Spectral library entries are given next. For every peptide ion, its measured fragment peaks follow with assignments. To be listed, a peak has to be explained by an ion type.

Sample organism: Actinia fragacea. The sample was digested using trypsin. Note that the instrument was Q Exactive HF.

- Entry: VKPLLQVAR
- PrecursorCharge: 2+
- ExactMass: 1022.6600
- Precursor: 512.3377
      m/z       int     label
-----------------------------
   101.07        36 Q immonium
   158.09        18   y_1-NH3
   171.11        17 internal-VA
   175.12        88       y_1
   211.14       119   b_2-NH3
   228.17        89       b_2
   324.23        23 internal-PLL
   345.22        24       y_3
   398.75       277    y_7^2+
   452.29        27 internal-PLLQ
   462.80        62    y_8^2+
   473.28        65       y_4
   586.37       229       y_5
   699.45       103       y_6
   779.47        25   y_7-NH3
   796.50       999       y_7
END
Estimated probability: 99%

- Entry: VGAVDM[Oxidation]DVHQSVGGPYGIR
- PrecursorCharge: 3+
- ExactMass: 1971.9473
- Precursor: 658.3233
      m/z       int     label
-----------------------------
   101.07       139 Q immonium
   110.07       182 H immonium
   129.07       119 internal-GA
   129.10       639       a_2
   136.08       999 Y immonium
   143.12       331 internal-AV-CO
   157.10       768       b_2
   158.09       165   y_1-NH3
   171.11       153 internal-AV
   175.12       254       y_1
   228.13       667       b_3
   378.10       101 internal-DM[Oxidation]D
   585.80       313   y_11^2+
   662.36       143       y_6
   719.38       711       y_7
   734.37       132 y_14-CH4SO^2+
   766.37       145   y_14^2+
   766.87       201 y_14^2+ isotope
   791.88       201 y_15-CH4SO^2+
   792.38       235 y_15-CH4SO^2+ isotope
   818.45       153       y_8
   823.88       456   y_15^2+
   824.38       517 y_15^2+ isotope
   873.41       125   y_16^2+
   873.91       225 y_16^2+ isotope
   905.48       566       y_9
   908.93       123   y_17^2+
   909.43       196 y_17^2+ isotope
   937.45       475   y_18^2+
  1015.53       128  y_10-H2O
  1033.54       426      y_10
  1170.60       368      y_11
END
Estimated probability: 99%